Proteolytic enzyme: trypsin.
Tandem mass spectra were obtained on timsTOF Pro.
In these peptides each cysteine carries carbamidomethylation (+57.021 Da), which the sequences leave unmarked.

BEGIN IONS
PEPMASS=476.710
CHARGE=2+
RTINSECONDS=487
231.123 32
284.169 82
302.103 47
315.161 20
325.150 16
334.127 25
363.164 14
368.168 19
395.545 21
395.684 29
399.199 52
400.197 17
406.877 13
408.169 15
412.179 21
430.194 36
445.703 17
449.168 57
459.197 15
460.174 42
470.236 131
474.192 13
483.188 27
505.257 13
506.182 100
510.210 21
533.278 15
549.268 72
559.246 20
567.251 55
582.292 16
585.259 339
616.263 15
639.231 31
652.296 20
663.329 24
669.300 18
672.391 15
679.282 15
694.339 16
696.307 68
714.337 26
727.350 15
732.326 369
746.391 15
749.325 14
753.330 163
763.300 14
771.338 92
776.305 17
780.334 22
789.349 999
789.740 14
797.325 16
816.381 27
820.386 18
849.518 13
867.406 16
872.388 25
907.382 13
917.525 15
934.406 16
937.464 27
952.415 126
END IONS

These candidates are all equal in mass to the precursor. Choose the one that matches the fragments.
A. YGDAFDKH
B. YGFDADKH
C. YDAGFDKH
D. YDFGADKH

YGFDADKH, labeled B.

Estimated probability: 99%
Marked peaks: 284.169 is y2, 399.199 is y3, 430.194 is internal-DADK, 449.168 is internal-FDAD, 470.236 is y4, 483.188 is b4, 567.251 is y5-H2O, 585.259 is y5, 732.326 is y6, 771.338 is y7-H2O, 780.334 is b7-NH3, 789.349 is y7, 952.415 is precursor